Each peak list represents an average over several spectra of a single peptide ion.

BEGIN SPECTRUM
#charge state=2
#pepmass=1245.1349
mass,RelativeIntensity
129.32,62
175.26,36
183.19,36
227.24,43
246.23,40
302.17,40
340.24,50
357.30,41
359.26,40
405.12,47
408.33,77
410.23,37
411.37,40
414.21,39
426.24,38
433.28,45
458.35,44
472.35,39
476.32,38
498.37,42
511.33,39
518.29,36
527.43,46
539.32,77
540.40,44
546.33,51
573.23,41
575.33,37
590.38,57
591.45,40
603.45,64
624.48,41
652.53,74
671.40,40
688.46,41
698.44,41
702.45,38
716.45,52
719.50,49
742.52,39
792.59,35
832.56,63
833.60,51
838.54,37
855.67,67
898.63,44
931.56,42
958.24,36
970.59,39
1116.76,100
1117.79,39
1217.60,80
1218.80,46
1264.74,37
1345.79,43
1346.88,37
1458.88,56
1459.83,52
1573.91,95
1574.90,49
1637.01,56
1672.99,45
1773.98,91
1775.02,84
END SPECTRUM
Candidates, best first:
1. LGPGM[Oxidation]MITVDLQTGQVLENTEVK 80%
2. LGPGMM[Oxidation]ITVDLQTGQVLENTEVK 15%
Too few site-determining ions to place the modification firmly.
Organism: Zea mays
Labelled peaks under the best match:
246.23 → y2
472.35 → b5
476.32 → y4
590.38 → y5
603.45 → b6
688.46 → a7
698.44 → b7-H2O
716.45 → b7
719.50 → y6
832.56 → y7
931.56 → y8
1116.76 → y10
1117.79 → y10 iso1
1217.60 → y11
1345.79 → y12
1346.88 → y12 iso1
1458.88 → y13
1459.83 → y13 iso1
1573.91 → y14
1574.90 → y14 iso1
1672.99 → y15
1773.98 → y16
1775.02 → y16 iso1

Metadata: The sample was obtained from Zea mays. The fragmentation method was HCD. Fragments were measured at unit resolution, so match them within 0.5 m/z.